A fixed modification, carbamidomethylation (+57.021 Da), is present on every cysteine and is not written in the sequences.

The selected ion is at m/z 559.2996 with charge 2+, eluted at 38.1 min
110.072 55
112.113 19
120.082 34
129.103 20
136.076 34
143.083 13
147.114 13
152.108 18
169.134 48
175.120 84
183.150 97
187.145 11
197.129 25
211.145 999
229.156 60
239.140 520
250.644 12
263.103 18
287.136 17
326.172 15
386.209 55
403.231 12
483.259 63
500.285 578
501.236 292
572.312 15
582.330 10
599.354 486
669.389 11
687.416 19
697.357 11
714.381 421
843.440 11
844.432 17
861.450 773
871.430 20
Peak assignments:
| m/z | ion |
|---|---|
| 175.120 | y(1) |
| 403.231 | y(3) |
| 500.285 | y(4) |
| 250.644 | y(4)^2+ |
| 599.354 | y(5) |
| 714.381 | y(6) |
| 861.450 | y(7) |
| 287.136 | y(2)-NH3 |
| 483.259 | y(4)-NH3 |
| 582.330 | y(5)-NH3 |
| 843.440 | y(7)-H2O |
| 239.140 | b(2)-H2O |
| 386.209 | b(3)-H2O |
| 501.236 | b(4)-H2O |
| 697.357 | b(6)-H2O |
| 229.156 | a(2) |
| 169.134 | internal VP-CO |
| 197.129 | internal VP |
| 263.103 | internal FD |
| 326.172 | internal PVE |
| 120.082 | Imm-F |
ID: [+42.0106]-TIFDVPVER
Assignment confidence: very strong
Competing matches: none close
PTMs: acetylation on the N-terminus
Monoisotopic mass: 1116.5815 Da
Error: +2.8 ppm
Bond coverage: 6 of 8
Residues whose order the peaks leave open: T1-I2, V7-E8

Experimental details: The origin of the sample is Homo sapiens. These are HCD spectra.